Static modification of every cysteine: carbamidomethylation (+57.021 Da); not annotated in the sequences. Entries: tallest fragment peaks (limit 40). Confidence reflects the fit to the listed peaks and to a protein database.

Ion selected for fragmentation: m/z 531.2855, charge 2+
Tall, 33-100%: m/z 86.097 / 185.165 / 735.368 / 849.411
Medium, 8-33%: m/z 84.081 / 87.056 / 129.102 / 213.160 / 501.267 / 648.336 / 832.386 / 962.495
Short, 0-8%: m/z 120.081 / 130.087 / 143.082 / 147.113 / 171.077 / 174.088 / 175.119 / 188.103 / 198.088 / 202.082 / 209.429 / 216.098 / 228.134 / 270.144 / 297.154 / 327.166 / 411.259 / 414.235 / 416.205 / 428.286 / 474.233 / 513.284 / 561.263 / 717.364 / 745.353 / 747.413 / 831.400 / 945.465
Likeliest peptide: VLNSFSD(-18.01)GLK
How sure: 0.70
Other possibilities: VLNSFS(-18.01)DGLK (prob. 0.15)
Fragment matches (first sequence): 147.113 -> y1 +K; 501.267 -> y5; 735.368 -> y7 +SF; 849.411 -> y8 +N; 962.495 -> y9 +L; 213.160 -> b2 +VL; 414.235 -> b4 +NS; 648.336 -> b6 +FS; 745.353 -> b7 +D(-18.01); 129.102 -> y1-H2O; 130.087 -> y1-NH3; 717.364 -> y7-H2O; 831.400 -> y8-H2O; 832.386 -> y8-NH3; 416.205 -> y8-H2O²⁺; 945.465 -> y9-NH3; 185.165 -> a2; 174.088 -> internal NS-CO; 202.082 -> internal NS; 228.134 -> internal LN; 84.081 -> K-NH3 immonium; 86.097 -> L/I immonium; 87.056 -> N immonium; 120.081 -> F immonium

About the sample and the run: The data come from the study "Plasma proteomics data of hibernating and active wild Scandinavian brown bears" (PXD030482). In terms of species, the sample is from Ursus arctos arctos. Recorded for this sample: material: blood plasma (EDTA); extract: 50K MWCO filter permeate. The digesting enzyme was trypsin. The instrument in this experiment was Q Exactive HF; ions were fragmented by HCD.